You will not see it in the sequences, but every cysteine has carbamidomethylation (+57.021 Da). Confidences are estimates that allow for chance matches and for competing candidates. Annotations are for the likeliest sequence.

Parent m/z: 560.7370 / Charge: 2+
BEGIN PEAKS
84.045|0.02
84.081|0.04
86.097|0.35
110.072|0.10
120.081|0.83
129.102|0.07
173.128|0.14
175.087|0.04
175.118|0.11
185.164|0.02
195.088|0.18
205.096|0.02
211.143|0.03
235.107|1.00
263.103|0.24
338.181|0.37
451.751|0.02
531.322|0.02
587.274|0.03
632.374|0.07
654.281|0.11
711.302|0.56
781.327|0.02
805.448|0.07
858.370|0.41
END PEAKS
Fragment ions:
  175.118 y1 +R
  338.181 y2 +Y
  654.281 y5 +SND
  711.302 y6 +G
  858.370 y7 +F
  263.103 b2 +DF
  235.107 a2
  205.096 FG internal
  120.081 immonium F
Candidate peptides:
- DFFGSNDYR, 0.99
PTMs: none
Chemical formula: C50H65N13O17
Calculated monoisotopic mass: 1119.4621 Da
Share of listed intensity explained: 75%
Bonds covered: 5 of 8
From protein: DNA gyrase subunit B (gyrB, P13364)
Order not shown by the fragments: D1-F2, S5-D7

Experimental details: The sample was obtained from Pseudomonas putida KT2440. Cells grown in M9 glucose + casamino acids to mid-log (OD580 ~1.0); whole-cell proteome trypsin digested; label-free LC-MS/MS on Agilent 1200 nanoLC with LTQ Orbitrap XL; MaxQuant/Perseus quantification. Conditions of this sample: strain: PaW85 (KT2440 isogenic); material: whole cells; genotype: rluA deletion; medium: M9 glucose + casamino acids; time: mid-log phase. The proteins underwent trypsin digestion. The measurements were made on LTQ Orbitrap XL.